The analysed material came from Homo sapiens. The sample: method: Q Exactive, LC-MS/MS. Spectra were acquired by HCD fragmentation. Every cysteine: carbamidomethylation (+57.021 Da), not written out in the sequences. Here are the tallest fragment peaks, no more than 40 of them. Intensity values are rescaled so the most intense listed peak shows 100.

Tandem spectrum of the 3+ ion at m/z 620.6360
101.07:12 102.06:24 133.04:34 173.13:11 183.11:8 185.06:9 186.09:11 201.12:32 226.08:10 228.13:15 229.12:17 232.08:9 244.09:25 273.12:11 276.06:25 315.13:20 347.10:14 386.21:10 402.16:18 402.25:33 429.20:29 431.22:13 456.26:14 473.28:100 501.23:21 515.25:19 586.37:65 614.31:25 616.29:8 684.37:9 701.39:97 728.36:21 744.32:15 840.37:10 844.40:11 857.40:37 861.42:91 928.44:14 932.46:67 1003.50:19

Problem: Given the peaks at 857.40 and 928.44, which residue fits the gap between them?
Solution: Between the peaks lies a gap of 71.04, matching alanine (A), for which the residue mass is 71.04.

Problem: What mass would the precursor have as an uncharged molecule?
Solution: The m/z less the proton mass (1.00728), all multiplied by 3, is 1858.886 Da.

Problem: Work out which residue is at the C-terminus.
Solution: V (valine).

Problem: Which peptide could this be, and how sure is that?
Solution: ISGQEVNEAACDIARQV - confident, 99%

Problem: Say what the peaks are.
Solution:
- 101.07: immonium Q
- 102.06: immonium E
- 133.04: immonium C(cam)
- 173.13: a2+
- 183.11: b2-H2O+
- 186.09: int(GQ)
- 201.12: b2+
- 226.08: int(NE-H2O)
- 228.13: y2-H2O+
- 229.12: y2-NH3+
- 232.08: int(AC)
- 244.09: int(NE)
- 273.12: int(SGQ)
- 276.06: int(CD)
- 315.13: int(GQE)
- 347.10: int(ACD)
- 386.21: b4+
- 402.16: int(SGQE)
- 402.25: y3+
- 431.22: y7++
- 456.26: y4-NH3+
- 473.28: y4+
- 515.25: b5+
- 586.37: y5+
- 614.31: b6+
- 684.37: y6-NH3+
- 701.39: y6+
- 728.36: b7+
- 840.37: b8-NH3+
- 844.40: y7-NH3+
- 857.40: b8+
- 861.42: y7+
- 928.44: b9+
- 932.46: y8+
- 1003.50: y9+

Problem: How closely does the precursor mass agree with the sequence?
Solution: Calculation gives m/z 620.6354, hence an error of +1.0 ppm.

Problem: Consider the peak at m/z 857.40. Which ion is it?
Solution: What appears at m/z 857.40 is b8+, namely the first 8 residues (ISGQEVNE), charge 1+.